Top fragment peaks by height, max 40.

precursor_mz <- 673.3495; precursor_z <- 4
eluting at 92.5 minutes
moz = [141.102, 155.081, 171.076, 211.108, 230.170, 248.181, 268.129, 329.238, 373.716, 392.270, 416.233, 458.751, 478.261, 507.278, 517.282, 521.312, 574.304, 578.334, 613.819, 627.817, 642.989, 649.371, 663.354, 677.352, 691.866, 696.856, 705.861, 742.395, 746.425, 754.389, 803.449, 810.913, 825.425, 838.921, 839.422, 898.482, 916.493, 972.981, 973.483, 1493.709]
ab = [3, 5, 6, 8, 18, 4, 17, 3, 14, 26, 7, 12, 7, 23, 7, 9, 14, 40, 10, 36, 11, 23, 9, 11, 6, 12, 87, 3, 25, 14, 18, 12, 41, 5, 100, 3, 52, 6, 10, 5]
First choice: unknown

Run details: Organism: Homo sapiens. Digestion: trypsin. How were the spectra acquired? On Q Exactive, using HCD.